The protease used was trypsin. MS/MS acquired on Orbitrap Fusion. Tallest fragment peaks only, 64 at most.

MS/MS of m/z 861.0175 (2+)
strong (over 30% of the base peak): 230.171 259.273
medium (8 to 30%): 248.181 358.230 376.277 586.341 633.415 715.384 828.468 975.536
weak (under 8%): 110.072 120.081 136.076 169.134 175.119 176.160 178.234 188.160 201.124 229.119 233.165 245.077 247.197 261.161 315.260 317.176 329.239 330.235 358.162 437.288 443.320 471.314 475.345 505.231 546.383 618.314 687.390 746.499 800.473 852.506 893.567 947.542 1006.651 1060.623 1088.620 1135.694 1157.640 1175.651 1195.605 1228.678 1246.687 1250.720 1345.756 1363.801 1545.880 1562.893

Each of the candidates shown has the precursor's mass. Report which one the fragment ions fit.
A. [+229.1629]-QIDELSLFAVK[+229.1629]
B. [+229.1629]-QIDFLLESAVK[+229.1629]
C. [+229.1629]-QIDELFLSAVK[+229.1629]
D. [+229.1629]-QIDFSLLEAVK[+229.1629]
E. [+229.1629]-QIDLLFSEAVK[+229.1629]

Candidate C. Ion matches (b and y): 16 for A, 14 for B, 20 for C, 12 for D and 12 for E.

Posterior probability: 0.99
Annotation: 376.28 -> y(1)+ | 475.35 -> y(2)+ | 546.38 -> y(3)+ | 633.42 -> y(4)+ | 746.50 -> y(5)+ | 893.57 -> y(6)+ | 1006.65 -> y(7)+ | 1135.69 -> y(8)+ | 1250.72 -> y(9)+ | 1363.80 -> y(10)+ | 358.23 -> b(1)+ | 471.31 -> b(2)+ | 586.34 -> b(3)+ | 715.38 -> b(4)+ | 828.47 -> b(5)+ | 975.54 -> b(6)+ | 1088.62 -> b(7)+ | 1175.65 -> b(8)+ | 1246.69 -> b(9)+ | 1345.76 -> b(10)+ | 1157.64 -> b(8)-H2O+ | 1228.68 -> b(9)-H2O+ | 330.24 -> a(1)+ | 443.32 -> a(2)+ | 687.39 -> a(4)+ | 800.47 -> a(5)+ | 947.54 -> a(6)+ | 1060.62 -> a(7)+ | 852.51 -> precursor-NH3++ | 201.12 -> internal-LS | 229.12 -> internal-ID | 233.17 -> internal-LF-CO | 245.08 -> internal-DE | 261.16 -> internal-LF | 358.16 -> internal-IDE | 505.23 -> internal-DELF | 120.08 -> F immonium | 230.17 -> whole tag